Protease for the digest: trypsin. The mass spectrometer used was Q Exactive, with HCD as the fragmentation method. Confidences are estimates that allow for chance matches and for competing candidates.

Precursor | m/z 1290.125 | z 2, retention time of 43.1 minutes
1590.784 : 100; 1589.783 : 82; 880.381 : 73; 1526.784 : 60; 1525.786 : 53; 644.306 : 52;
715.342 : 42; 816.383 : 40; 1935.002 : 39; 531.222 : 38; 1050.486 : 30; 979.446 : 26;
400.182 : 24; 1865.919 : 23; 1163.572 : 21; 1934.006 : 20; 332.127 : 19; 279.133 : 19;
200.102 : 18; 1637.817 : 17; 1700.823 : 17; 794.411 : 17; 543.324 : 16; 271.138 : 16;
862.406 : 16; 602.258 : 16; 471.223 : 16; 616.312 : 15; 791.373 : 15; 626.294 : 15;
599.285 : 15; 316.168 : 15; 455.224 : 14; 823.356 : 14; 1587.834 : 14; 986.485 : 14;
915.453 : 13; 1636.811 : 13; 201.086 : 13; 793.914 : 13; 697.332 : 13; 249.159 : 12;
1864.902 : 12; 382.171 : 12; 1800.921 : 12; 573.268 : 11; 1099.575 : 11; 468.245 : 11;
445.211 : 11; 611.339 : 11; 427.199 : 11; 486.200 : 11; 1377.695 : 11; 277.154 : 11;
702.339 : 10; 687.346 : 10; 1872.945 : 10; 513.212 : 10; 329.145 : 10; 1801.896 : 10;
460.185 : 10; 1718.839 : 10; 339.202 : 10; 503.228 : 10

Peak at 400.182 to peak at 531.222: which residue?
The separation is 131.040, consistent with methionine (M) at residue mass 131.040.

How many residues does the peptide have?
Its length is 27 residues.

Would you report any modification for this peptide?
Yes. Mods: oxidation on M23.

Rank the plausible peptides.
AGAAEMLAFQPDTIIAVGGGSAM(ox)DAAK
Match confidence: 0.99

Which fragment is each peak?
b(3)+ at 200.102, AE internal at 201.086, b(4)+ at 271.138, MLA internal at 316.168, GAAE internal at 329.145, AEM internal at 332.127, b(5)-H2O+ at 382.171, b(5)+ at 400.182, AEML internal at 445.211, a(6)+ at 503.228, b(6)-H2O+ at 513.212, b(6)+ at 531.222, PDTIIA internal at 611.339, a(7)+ at 616.312, b(7)-H2O+ at 626.294, b(7)+ at 644.306, a(8)+ at 687.346, b(8)-H2O+ at 697.332, y(8)-CH4SO+ at 702.339, b(8)+ at 715.342, y(10)-CH4SO+ at 816.383, y(9)+ at 823.356, b(9)+ at 862.406, y(10)+ at 880.381, y(11)-CH4SO+ at 915.453, y(11)+ at 979.446, y(12)-CH4SO+ at 986.485, y(12)+ at 1050.486, y(13)-CH4SO+ at 1099.575, y(13)+ at 1163.572, y(15)+ at 1377.695, y(17)-CH4SO+ at 1525.786, y(17)-CH4SO+ isotope at 1526.784, y(17)+ at 1589.783, y(17)+ isotope at 1590.784, y(18)-NH3+ at 1700.823, y(19)+ at 1864.902, y(19)+ isotope at 1865.919

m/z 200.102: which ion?
That's b(3)+ at m/z 200.102, in other words the first 3 residues (AGA), charge 1+.